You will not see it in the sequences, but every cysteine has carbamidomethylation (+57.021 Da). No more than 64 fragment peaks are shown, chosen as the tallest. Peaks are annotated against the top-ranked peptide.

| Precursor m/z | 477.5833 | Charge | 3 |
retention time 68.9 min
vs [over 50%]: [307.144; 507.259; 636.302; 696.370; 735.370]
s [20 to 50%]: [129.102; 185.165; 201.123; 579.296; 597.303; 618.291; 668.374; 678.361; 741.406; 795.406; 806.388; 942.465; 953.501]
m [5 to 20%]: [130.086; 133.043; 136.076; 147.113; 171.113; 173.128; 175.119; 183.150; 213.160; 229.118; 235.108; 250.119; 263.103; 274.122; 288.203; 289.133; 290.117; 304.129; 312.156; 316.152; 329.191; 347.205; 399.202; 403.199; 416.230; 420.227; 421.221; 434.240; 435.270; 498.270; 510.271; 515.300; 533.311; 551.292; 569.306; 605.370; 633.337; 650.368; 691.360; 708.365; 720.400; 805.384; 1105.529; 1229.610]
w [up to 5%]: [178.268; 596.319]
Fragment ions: y1 +K (147.11); y2 +C (307.14); y3 +L (420.23); y4 +S (507.26); y5 +E (636.30); y6 +V (735.37); b3 +KFA (347.21); b4 +Y (510.27); b5 +S (597.30); b6 +V (696.37); y1-H2O (129.10); y1-NH3 (130.09); y2-H2O (289.13); y2-NH3 (290.12); y3-NH3 (403.20); y5-H2O (618.29); b5-H2O (579.30); b6-H2O (678.36); a5 (569.31); a6 (668.37); int SL-CO (173.13); int SL (201.12); int VE (229.12); int AY (235.11); int LC (274.12); int VES (316.15); imm. C(cam) (133.04); imm. Y (136.08)
Peptide: KFAYSVVESLCK (99%)
PTMs: only the fixed ones; Chemical formula: C65H103N15O19S; Matched intensity: 66%; Cleavages seen: 9 of 11; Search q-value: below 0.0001

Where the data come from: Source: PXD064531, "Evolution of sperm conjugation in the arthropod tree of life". Experimental condition: organism: Cuerna striata; material: spermatostyles (pooled from several males); extract: SDS-PAGE gel slice, in-gel tryptic digest; fraction: gel slice 3. Enzymatic digestion was performed using trypsin. MS used: Orbitrap Fusion Lumos.